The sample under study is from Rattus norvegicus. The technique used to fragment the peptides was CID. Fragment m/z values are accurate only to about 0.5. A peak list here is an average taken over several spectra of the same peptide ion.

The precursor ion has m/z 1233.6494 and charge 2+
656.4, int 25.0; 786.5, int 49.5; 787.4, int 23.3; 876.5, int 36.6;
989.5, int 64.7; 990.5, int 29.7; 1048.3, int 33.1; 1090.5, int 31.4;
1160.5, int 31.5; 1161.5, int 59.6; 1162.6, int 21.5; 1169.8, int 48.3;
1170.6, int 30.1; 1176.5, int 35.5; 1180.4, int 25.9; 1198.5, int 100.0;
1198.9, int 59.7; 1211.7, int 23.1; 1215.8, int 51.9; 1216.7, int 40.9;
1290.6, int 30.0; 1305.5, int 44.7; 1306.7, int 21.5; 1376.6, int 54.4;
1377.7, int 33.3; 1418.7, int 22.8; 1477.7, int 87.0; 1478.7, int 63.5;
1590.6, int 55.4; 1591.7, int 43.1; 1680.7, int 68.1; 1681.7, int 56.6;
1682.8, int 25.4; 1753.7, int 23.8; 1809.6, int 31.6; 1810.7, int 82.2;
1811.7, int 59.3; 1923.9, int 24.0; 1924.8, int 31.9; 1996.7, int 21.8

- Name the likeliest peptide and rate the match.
  KTAIELGYLTAEQFDEWVKPK (near certain)

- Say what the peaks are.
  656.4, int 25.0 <b6>; 786.5, int 49.5 <y6>; 787.4, int 23.3 <y6 isotope>; 876.5, int 36.6 <b8>;
989.5, int 64.7 <b9>; 990.5, int 29.7 <b9 isotope>; 1048.3, int 33.1 <y8>; 1090.5, int 31.4 <b10>;
1160.5, int 31.5 <b20 2+ or y20-H2O 2+>; 1161.5, int 59.6 <b11>; 1162.6, int 21.5 <b11 isotope>; 1169.8, int 48.3 <y20 2+>;
1170.6, int 30.1 <unassigned>; 1176.5, int 35.5 <y9>; 1180.4, int 25.9 <unassigned>; 1198.5, int 100.0 <unassigned>;
1198.9, int 59.7 <unassigned>; 1211.7, int 23.1 <unassigned>; 1215.8, int 51.9 <unassigned>; 1216.7, int 40.9 <unassigned>;
1290.6, int 30.0 <b12>; 1305.5, int 44.7 <y10>; 1306.7, int 21.5 <y10 isotope>; 1376.6, int 54.4 <y11>;
1377.7, int 33.3 <y11 isotope>; 1418.7, int 22.8 <b13>; 1477.7, int 87.0 <y12>; 1478.7, int 63.5 <y12 isotope>;
1590.6, int 55.4 <y13>; 1591.7, int 43.1 <y13 isotope>; 1680.7, int 68.1 <b15>; 1681.7, int 56.6 <b15 isotope>;
1682.8, int 25.4 <unassigned>; 1753.7, int 23.8 <y14>; 1809.6, int 31.6 <b16>; 1810.7, int 82.2 <y15>;
1811.7, int 59.3 <y15 isotope>; 1923.9, int 24.0 <y16>; 1924.8, int 31.9 <y16 isotope>; 1996.7, int 21.8 <unassigned>

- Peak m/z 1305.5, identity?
  m/z 1305.5 corresponds to y10, i.e. the last 10 residues (EQFDEWVKPK), charge 1+.

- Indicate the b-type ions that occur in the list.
  b6, b8, b9, b10, b11, b12, b13, b15 and b16.

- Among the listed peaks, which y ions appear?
  y6, y8, y9, y10, y11, y12, y13, y14, y15, y16 and y20.